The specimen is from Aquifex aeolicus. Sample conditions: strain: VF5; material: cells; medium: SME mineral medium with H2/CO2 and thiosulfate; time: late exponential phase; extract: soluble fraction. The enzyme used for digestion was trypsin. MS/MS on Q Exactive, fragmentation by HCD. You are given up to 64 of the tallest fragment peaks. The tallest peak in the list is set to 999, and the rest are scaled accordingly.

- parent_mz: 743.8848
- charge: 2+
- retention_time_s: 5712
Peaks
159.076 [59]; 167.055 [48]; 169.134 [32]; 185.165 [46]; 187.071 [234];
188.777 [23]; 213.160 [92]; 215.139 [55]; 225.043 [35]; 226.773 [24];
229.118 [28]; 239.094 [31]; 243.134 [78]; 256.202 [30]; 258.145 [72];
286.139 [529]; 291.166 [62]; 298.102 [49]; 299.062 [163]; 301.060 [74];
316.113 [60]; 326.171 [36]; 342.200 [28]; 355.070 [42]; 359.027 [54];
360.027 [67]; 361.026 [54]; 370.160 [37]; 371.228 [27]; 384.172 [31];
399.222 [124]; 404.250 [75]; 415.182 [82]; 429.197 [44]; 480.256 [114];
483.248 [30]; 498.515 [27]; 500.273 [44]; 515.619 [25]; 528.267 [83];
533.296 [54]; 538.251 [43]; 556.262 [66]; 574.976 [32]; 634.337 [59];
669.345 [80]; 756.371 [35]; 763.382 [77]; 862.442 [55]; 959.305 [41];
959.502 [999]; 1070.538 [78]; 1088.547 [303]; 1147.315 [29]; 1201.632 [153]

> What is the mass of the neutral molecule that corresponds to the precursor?
By the relation M = (m/z − 1.00728) × 2, M is 1485.755 Da.

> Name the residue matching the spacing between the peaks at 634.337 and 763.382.
The match is glutamate (E): gap 129.045, residue mass 129.043.

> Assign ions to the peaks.
291.17 y3, 404.25 y4, 533.30 y5, 634.34 y6, 763.38 y7, 959.50 y9, 480.26 y9^2+, 1088.55 y10, 1201.63 y11, 187.07 b2, 286.14 b3, 399.22 b4, 528.27 b5, 1070.54 y10-H2O, 159.08 a2, 258.15 a3, 371.23 a4, 500.27 a5, 185.17 VL-CO internal, 213.16 VL internal, 215.14 LE-CO internal, 229.12 EV internal, 243.13 LE internal, 326.17 EPV internal, 342.20 EVL internal, 556.26 PVETE internal, 669.35 PVETEI internal

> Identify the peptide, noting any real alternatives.
* GEVLEPVETEISGK (almost certain)